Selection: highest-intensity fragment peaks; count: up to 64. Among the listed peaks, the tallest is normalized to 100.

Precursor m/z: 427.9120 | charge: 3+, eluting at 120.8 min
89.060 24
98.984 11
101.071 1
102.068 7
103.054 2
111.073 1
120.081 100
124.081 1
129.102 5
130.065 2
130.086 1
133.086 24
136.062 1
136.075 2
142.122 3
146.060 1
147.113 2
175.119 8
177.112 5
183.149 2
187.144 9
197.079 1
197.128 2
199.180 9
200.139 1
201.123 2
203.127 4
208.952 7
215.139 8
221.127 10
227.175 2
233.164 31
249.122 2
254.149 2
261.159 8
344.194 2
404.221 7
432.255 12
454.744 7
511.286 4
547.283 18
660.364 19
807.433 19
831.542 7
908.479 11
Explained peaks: 120.081 (immonium F); 175.119 (y1); 187.144 (internal LT-CO); 197.128 (internal LT-H2O); 199.180 (internal LL-CO); 215.139 (internal LT); 221.127 (internal TF-CO); 227.175 (internal LL); 233.164 (a2); 249.122 (internal TF); 261.159 (b2); 404.221 (y6++); 432.255 (y3); 454.744 (y7++); 511.286 (y8++); 547.283 (y4); 660.364 (y5); 807.433 (y6); 908.479 (y7)
Candidate: FLLTFIDKER
Confidence: 99%
Competing matches: n/a
Mods: none | Elemental formula: C61H96N14O16 | Calculated mass: 1280.7129 Da | Bonds covered: 7 of 9 | Protein: Condensin complex subunit 1 (YCS4, Q06156) | Residues: 1113-1122 | Order not shown by the fragments: F1-L2, K8-E9

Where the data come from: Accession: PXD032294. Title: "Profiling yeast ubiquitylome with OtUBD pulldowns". Biological source: Saccharomyces cerevisiae. Sample details: material: whole cell lysate, affinity pulldown eluate; medium: YPD; time: mid-exponential phase. enzyme=trypsin. Run on Q Exactive.